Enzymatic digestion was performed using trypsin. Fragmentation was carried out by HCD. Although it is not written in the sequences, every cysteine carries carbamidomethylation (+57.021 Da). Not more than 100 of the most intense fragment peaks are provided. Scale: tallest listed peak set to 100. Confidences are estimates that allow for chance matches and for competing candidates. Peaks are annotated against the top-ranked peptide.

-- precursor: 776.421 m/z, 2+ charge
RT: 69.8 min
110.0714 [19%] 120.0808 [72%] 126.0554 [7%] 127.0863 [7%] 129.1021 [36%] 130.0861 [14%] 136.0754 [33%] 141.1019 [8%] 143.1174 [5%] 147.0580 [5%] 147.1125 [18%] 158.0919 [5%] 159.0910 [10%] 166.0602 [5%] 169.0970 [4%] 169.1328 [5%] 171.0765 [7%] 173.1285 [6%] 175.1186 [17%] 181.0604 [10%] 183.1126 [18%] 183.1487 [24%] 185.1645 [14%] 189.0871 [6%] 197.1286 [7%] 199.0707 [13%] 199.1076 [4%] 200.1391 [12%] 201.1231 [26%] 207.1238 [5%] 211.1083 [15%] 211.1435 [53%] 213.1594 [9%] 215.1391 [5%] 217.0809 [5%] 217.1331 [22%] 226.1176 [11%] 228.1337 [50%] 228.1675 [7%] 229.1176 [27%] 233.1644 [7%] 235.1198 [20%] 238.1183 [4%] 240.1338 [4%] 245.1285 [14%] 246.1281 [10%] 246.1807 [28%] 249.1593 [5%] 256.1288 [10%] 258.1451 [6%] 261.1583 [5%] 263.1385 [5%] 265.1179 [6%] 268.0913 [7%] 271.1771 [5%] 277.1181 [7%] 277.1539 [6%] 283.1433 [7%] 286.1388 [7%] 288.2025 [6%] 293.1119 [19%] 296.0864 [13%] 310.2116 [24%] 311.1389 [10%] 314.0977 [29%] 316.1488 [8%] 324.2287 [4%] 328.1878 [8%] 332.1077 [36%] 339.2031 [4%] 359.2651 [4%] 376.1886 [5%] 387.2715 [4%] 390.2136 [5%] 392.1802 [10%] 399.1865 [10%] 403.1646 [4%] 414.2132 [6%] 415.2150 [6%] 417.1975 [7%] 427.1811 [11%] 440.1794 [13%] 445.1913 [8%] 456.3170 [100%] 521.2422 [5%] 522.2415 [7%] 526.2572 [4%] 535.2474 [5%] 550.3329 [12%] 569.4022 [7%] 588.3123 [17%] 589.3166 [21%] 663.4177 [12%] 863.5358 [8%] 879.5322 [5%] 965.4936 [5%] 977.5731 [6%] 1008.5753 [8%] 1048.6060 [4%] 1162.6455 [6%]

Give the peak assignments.
147.11 y1
246.18 y2
359.27 y3
456.32 y4
569.40 y5
879.53 y7
1008.58 y8
217.08 b2
332.11 b3
445.19 b4
129.10 y1-H2O
130.09 y1-NH3
199.07 b2-H2O
314.10 b3-H2O
427.18 b4-H2O
189.09 a2
417.20 a4
310.21 PLV internal
316.15 SDL internal
324.23 IPL internal
328.19 DLV internal
392.18 VEY internal
415.22 SDLV internal
440.18 EYF internal
120.08 imm F
136.08 imm Y

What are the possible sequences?
ESDLVEYFIPLVK - 99%

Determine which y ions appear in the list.
y1, y2, y3, y4, y5, y7 and y8.

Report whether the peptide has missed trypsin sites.
Count: 0.

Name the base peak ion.
m/z 456.3170 = y4; the last 4 residues (PLVK), charge 1+.